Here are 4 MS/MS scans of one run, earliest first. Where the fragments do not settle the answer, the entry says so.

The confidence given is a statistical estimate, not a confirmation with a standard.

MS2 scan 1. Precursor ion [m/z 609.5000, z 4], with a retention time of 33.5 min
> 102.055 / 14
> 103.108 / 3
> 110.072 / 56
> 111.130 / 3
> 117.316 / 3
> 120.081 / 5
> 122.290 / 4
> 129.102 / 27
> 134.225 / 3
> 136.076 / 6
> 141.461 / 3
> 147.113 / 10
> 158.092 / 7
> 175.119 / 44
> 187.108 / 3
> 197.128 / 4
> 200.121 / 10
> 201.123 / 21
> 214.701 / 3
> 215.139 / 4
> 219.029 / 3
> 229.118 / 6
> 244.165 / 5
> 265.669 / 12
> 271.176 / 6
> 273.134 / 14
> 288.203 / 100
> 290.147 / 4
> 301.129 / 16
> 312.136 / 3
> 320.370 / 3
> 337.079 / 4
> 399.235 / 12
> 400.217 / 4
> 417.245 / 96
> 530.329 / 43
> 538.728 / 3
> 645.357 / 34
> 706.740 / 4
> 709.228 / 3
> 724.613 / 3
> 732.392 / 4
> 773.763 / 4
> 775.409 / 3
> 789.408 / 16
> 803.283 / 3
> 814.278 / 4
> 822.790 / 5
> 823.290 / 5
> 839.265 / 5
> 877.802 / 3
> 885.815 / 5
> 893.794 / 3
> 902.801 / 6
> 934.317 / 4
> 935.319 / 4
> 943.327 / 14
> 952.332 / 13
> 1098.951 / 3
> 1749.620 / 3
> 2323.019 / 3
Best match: HYCNHNEDAGVTCSDGSDLELR
ID confidence: highly likely, 90%
Species: Homo sapiens
Fragment annotation:
- y1 +R, 175.12
- y2 +L, 288.20
- y3 +E, 417.25
- y4 +L, 530.33
- y4 2+, 265.67
- y5 +D, 645.36
- y6 +S, 732.39
- y7 +G, 789.41
- b2 +HY, 301.13
- y1-NH3, 158.09
- y2-NH3, 271.18
- y3-H2O, 399.24
- y3-NH3, 400.22
- y3-H2O 2+, 200.12
- a2, 273.13
- internal-VT, 201.12
- internal-DL, 229.12
- imm E, 102.06
- imm H, 110.07
- imm Y, 136.08

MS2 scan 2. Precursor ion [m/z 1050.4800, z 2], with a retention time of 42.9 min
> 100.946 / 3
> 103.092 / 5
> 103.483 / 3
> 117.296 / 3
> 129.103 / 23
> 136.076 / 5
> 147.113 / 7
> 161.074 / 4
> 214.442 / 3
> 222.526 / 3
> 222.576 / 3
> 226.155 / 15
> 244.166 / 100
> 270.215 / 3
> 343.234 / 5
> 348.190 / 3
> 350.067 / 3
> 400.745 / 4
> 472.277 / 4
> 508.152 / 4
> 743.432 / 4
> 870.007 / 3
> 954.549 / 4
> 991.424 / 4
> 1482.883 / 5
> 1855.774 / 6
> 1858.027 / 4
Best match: KCSYTEDAQCIDGTIEVPK
ID confidence: highly likely, 90%
Species: Homo sapiens
Fragment annotation:
- y1 +K, 147.11
- y2 +P, 244.17
- y3 +V, 343.23
- y4 +E, 472.28
- y7 +GTI, 743.43
- y1-H2O, 129.10
- y2-H2O, 226.16
- imm Y, 136.08

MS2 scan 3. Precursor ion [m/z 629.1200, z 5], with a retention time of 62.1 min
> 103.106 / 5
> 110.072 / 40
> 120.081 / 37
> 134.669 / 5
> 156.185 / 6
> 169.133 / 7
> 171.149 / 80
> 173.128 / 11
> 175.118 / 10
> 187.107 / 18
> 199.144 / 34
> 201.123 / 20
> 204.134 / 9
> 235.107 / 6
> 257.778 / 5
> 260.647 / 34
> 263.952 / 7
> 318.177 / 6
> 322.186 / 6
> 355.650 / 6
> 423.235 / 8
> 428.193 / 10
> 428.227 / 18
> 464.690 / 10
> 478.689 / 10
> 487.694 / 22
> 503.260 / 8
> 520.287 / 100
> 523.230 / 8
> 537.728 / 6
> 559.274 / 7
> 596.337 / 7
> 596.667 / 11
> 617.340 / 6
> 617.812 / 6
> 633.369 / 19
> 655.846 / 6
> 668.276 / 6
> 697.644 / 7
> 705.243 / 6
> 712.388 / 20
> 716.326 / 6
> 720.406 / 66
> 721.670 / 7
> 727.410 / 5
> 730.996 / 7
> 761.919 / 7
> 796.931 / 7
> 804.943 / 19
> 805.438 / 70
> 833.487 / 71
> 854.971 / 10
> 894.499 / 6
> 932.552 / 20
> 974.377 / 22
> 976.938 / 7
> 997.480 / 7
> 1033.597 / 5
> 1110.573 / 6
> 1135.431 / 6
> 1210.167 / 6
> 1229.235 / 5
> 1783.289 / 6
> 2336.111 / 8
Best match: SCRPNDVTCVFDPVHTISHTVISLPTFR
ID confidence: highly likely, 90%
Species: Homo sapiens
Fragment annotation:
- y1 +R, 175.12
- y2 +F, 322.19
- y3 +T, 423.24
- y4 +P, 520.29
- y4 2+, 260.65
- y5 +L, 633.37
- y6 +S, 720.41
- y7 +I, 833.49
- y8 +V, 932.55
- y9 +T, 1033.60
- y14 2+, 804.94
- y4-NH3, 503.26
- y13-H2O 2+, 727.41
- y16-NH3 2+, 894.50
- b8-H2O 2+, 428.19
- internal-VT-CO, 173.13
- internal-VT, 201.12
- imm H, 110.07
- imm F, 120.08

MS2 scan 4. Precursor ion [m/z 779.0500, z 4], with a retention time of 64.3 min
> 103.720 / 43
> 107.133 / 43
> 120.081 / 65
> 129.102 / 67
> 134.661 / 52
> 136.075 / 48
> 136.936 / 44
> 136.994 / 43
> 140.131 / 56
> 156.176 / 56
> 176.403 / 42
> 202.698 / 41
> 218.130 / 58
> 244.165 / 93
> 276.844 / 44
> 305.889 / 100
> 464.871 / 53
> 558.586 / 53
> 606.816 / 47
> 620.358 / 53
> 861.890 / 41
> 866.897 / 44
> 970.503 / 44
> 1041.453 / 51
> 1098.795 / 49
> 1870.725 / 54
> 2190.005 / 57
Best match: none found

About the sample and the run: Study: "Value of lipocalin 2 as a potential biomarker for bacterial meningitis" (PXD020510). Taxonomy: Homo sapiens. Conditions of this sample: material: cerebrospinal fluid. enzyme=trypsin. Acquired on Q Exactive HF.